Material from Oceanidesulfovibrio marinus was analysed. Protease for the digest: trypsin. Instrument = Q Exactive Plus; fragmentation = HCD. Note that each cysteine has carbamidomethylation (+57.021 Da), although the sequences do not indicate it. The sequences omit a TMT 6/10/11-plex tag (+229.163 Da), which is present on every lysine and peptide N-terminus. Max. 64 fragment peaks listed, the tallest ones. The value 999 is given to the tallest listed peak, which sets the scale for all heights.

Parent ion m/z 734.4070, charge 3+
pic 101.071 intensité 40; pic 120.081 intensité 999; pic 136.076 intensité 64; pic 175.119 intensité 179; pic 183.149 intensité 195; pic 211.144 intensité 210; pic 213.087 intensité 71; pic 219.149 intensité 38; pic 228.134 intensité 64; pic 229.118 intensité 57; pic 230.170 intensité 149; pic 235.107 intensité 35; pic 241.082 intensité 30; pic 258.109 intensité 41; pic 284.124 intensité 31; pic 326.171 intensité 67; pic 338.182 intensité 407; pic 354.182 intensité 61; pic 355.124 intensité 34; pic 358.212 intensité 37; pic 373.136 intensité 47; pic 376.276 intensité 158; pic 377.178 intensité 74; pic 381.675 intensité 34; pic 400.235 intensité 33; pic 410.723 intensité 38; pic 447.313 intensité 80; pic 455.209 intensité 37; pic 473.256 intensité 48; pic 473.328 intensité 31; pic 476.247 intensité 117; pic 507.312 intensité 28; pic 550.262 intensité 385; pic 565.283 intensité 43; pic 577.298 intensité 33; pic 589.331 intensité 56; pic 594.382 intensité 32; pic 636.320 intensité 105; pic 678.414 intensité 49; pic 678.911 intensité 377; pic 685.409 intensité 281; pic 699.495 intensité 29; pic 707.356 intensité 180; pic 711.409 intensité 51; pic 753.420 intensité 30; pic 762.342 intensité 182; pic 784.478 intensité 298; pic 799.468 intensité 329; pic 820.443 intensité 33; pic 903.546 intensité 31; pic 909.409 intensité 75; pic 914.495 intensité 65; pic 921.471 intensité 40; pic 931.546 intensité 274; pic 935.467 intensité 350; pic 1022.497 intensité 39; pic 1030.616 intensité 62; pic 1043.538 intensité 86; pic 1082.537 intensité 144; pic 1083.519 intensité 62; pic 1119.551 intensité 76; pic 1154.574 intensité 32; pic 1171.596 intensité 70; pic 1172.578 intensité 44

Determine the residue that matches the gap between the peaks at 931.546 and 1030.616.
Subtraction gives 99.070, which matches the residue mass of valine (V) (99.068).

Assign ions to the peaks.
175.12 (y1 +R), 377.18 (y3 +SD), 476.25 (y4 +V), 589.33 (y5 +I), 799.47 (y7 +PL), 400.24 (y7^2+), 914.50 (y8 +D), 1043.54 (y9 +E), 1171.60 (y10 +Q), 685.41 (b5), 784.48 (b6 +V), 931.55 (b7 +F), 1030.62 (b8 +V), 1154.57 (y10-NH3), 577.30 (y10-H2O^2+), 921.47 (y17-NH3^2+), 903.55 (a7), 183.15 (internal PL-CO), 211.14 (internal PL), 213.09 (internal DP), 228.13 (internal VQ), 258.11 (internal QE), 326.17 (internal DPL), 355.12 (internal QED-H2O), 373.14 (internal QED), 101.07 (imm(Q)), 120.08 (imm(F)), 230.17 (whole tag)

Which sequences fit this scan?
LGLGDVFVQEDPLIVSDR
Conf.: almost certain
Probably mixed in: DQYALDFPLFPDPDYR [z=3] - 338.18 (y2), 473.26 (b2), 550.26 (y4), 636.32 (b3), 707.36 (b4), 762.34 (y6), 820.44 (b5), 909.41 (y7), 935.47 (b6), 1022.50 (y8), 1082.54 (b7), 1119.55 (y9)